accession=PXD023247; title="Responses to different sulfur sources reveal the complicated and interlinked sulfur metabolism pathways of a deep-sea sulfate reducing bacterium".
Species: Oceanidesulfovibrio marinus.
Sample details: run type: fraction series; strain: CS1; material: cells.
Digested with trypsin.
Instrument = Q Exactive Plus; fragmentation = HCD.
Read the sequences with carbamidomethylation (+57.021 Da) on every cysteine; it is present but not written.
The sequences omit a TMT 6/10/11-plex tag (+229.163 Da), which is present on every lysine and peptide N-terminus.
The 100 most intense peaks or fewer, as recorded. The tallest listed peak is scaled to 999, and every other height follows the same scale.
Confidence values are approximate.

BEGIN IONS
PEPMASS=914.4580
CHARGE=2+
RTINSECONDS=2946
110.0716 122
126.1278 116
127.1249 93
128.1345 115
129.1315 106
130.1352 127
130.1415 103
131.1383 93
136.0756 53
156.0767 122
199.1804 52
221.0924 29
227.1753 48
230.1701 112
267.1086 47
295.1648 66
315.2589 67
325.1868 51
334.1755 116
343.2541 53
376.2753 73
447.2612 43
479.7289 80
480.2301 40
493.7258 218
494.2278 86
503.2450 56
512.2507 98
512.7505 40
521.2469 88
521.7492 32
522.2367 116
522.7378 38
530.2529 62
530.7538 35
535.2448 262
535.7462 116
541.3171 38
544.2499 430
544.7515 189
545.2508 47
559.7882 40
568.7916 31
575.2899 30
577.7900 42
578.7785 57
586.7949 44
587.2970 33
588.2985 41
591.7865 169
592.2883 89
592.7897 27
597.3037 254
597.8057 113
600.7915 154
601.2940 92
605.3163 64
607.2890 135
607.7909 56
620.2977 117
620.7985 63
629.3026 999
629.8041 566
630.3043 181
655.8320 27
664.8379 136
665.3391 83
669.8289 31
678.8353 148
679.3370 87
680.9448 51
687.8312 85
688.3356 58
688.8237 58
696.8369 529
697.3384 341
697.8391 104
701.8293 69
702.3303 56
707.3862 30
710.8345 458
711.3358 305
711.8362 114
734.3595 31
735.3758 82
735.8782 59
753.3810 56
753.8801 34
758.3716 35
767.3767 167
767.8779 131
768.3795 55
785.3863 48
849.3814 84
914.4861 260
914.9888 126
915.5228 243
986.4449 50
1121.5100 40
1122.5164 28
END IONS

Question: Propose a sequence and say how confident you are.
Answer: IM(ox)DEDHTLGYLLY
Posterior probability: 0.99

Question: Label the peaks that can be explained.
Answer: 110.07 imm. H; 126.13 reporter; 127.12 reporter; 128.13 reporter; 129.13 reporter; 130.14 reporter; 130.14 reporter; 131.14 reporter; 136.08 imm. Y; 199.18 int. LL-28; 221.09 int. GY; 227.18 int. LL; 230.17 cleaved tag; 295.16 y2; 315.26 a1; 334.18 int. LGY; 343.25 b1; 447.26 int. LGYL; 493.73 b6^2+; 494.23 b6^2+ iso1; 535.24 b7-18^2+; 535.75 b7-18^2+ iso1; 541.32 b3-64; 544.25 b7^2+; 544.75 b7^2+ iso1; 545.25 b7^2+ iso2; 591.79 b8-18^2+; 592.29 b8-18^2+ iso1; 592.79 b8-18^2+ iso2; 600.79 b8^2+; 601.29 b8^2+ iso1; 605.32 b3; 620.30 b9-18^2+; 620.80 b9-18^2+ iso1; 629.30 b9^2+; 629.80 b9^2+ iso1; 630.30 b9^2+ iso2; 701.83 b10-18^2+; 702.33 b10-18^2+ iso1; 710.83 b10^2+; 711.34 b10^2+ iso1; 711.84 b10^2+ iso2; 734.36 b4; 758.37 b11-18^2+; 767.38 b11^2+; 767.88 b11^2+ iso1; 768.38 b11^2+ iso2; 785.39 b5-64; 849.38 b5; 986.44 b6

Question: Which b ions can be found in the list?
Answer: b1, b3, b4, b5, b6, b7, b8, b9, b10 and b11.

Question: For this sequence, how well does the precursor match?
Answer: Expected m/z 914.4554; deviation +2.8 ppm.

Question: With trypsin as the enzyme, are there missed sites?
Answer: No site was missed.

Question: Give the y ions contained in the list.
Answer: y2.